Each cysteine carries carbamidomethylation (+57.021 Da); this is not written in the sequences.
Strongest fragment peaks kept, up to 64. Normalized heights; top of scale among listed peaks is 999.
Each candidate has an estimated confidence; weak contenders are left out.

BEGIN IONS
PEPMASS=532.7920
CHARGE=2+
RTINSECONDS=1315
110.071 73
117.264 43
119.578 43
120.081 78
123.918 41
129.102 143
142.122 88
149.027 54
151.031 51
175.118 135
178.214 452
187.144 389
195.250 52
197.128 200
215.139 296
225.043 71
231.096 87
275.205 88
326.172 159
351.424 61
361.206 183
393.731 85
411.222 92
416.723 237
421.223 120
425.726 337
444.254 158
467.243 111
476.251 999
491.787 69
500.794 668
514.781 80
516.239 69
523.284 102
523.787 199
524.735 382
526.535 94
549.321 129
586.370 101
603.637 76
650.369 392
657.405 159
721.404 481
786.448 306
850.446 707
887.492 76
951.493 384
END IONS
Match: ITEATKM(+15.99)VR [almost certain, 99%]
Molecular formula: C44H81N13O15S
Calculated mass: 1063.5696 Da
Precursor mass error: -0.1 ppm
Explained intensity: 76%
Cleavages seen: 7 of 8
Organism: Macaca mulatta
Precursor neutral mass: 1063.569 Da
Residues the ladder does not order: M7-V8
Peak annotations:
* 175.118 = y1
* 187.144 = a2
* 197.128 = b2-H2O
* 215.139 = b2
* 231.096 = int. TE
* 326.172 = b3-H2O
* 361.206 = y6++
* 393.731 = y7-CH4SO++
* 416.723 = y7-H2O++
* 421.223 = y3
* 425.726 = y7++
* 444.254 = y8-CH4SO++
* 467.243 = y8-H2O++
* 476.251 = y8++
* 500.794 = prec-CH4SO++
* 523.787 = prec-H2O++
* 549.321 = y4
* 586.370 = y5-CH4SO
* 650.369 = y5
* 657.405 = y6-CH4SO
* 721.404 = y6
* 786.448 = y7-CH4SO
* 850.446 = y7
* 887.492 = y8-CH4SO
* 951.493 = y8

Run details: This one is from Macaca mulatta. Sample conditions: material: depleted plasma; health: cortical injury of primary motor cortex; time: 14 days after injury (before second infusion). Proteins were digested with trypsin. These are HCD spectra acquired on Orbitrap Fusion Lumos.